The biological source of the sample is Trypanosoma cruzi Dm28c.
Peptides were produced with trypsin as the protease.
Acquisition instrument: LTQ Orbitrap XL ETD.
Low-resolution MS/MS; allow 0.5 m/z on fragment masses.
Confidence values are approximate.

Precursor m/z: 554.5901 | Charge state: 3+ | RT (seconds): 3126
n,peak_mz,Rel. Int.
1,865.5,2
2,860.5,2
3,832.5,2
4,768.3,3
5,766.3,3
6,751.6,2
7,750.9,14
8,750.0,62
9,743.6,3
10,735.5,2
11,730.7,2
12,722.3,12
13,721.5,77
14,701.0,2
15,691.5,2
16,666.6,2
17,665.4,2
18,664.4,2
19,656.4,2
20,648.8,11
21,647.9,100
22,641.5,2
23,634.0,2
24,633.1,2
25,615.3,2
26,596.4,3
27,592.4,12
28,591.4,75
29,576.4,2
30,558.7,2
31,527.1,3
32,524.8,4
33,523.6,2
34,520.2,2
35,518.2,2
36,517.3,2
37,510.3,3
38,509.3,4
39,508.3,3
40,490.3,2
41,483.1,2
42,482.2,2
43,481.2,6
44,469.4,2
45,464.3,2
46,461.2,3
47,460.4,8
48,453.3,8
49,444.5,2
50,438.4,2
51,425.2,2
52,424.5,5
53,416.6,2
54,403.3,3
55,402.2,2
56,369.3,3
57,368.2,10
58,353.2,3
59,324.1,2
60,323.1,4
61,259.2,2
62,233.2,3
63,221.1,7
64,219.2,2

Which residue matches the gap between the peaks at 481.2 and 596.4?
The match is aspartate (D): gap 115.2, residue mass 115.0.

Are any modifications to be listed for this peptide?
No reportable modification.

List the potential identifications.
* YGFIDFASEDDRAR, 99%

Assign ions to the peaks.
221.1 (b_2), 368.2 (b_3), 369.3 (b_3 isotope), 402.2 (y_3), 460.4 (y_8²⁺), 481.2 (b_4), 482.2 (b_4 isotope), 591.4 (y_10²⁺), 596.4 (b_5), 647.9 (y_11²⁺), 721.5 (y_12²⁺), 750.0 (y_13²⁺)

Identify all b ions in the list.
b2, b3, b4 and b5.

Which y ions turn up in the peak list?
y3, y8, y10, y11, y12 and y13.

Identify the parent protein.
Peptidyl-prolyl cis-trans isomerase (TCDM_02310, V5DMY6), residues 50 to 63.

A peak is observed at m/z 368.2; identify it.
m/z 368.2 = b_3; the first 3 residues (YGF), charge 1+.